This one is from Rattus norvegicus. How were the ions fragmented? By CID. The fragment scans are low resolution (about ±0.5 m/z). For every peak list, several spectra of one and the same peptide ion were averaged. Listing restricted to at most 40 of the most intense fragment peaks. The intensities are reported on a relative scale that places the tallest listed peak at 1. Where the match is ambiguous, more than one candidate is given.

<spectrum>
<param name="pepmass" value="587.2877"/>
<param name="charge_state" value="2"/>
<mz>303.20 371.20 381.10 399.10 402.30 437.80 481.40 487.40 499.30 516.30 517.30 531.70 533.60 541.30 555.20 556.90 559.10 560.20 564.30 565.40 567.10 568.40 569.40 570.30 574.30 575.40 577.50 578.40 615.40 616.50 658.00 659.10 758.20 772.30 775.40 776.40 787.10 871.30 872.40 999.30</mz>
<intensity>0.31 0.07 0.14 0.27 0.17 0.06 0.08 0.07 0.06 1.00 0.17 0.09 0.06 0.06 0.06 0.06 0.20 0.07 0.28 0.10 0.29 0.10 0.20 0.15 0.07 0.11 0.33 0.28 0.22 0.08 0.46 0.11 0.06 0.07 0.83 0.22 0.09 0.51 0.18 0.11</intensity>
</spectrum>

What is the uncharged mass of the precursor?
1172.561 Da. Working: subtract the proton mass 1.00728 from the m/z, then multiply by 2.

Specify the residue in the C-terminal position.
Residue: arginine (R).

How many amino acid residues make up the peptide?
The peptide is 10 residues long.

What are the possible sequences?
Q(-17.03)TSVC(+57.02)VNVQR (confident, 99%)

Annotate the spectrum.
y4 (516.30); y6 (775.40); b8 (871.30); b6 (658.00); y2 (303.20); b4 (399.10); y5 (615.40); y6 M+1 (776.40); b5 (559.10); b8 M+1 (872.40); y3 (402.30); y4 M+1 (517.30); b4-18 (381.10); b9 (999.30); b6 M+1 (659.10); y9^2 (531.70); y8^2 (481.40); y5 M+1 (616.50); b7 (772.30); a4 (371.20); b5 M+1 (560.20); y4-17 (499.30); y7^2 (437.80); b5-18 (541.30); y6-17 (758.20)

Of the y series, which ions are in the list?
y2, y3, y4, y5, y6, y7, y8 and y9.

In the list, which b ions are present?
b4, b5, b6, b7, b8 and b9.